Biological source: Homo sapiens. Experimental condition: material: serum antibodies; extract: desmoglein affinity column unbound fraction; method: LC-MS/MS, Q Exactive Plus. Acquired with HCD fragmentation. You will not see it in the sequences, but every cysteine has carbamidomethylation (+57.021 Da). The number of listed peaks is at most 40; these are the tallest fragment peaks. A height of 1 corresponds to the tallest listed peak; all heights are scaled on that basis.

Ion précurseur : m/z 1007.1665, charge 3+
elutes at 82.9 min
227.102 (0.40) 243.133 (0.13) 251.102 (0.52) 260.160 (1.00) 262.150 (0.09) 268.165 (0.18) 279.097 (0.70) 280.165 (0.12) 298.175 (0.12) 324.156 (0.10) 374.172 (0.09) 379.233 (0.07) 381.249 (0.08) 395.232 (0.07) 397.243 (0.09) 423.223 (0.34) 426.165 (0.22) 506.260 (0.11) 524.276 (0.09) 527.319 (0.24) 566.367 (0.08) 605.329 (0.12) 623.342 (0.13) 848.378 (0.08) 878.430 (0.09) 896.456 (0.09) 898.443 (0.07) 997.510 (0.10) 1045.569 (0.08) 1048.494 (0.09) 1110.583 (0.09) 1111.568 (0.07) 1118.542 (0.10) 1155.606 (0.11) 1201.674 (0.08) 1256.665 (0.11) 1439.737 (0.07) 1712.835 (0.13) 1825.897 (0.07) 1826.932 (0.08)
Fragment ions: PE internal at 227.102; y2-NH3 at 243.133; a2 at 251.102; y2 at 260.160; PAV internal at 268.165; b2 at 279.097; PVT-H2O internal at 280.165; PVT internal at 298.175; PEP internal at 324.156; FPE internal at 374.172; PAVL internal at 381.249; PVTV internal at 397.243; PEPV internal at 423.223; b3 at 426.165; y5 at 527.319; PEPVTV internal at 623.342; b7 at 848.378; b9 at 1048.494; y11 at 1155.606; y12 at 1256.665
Best match: DYFPEPVTVSWNSGALTSGVHTFPAVLQ
Estimated confidence: high, 90%
Alternatives: n/a
Chemical formula: C140H203N33O42; Mass error: +0.4 ppm; Matched intensity: 73%; Neutral mass: 3018.478 Da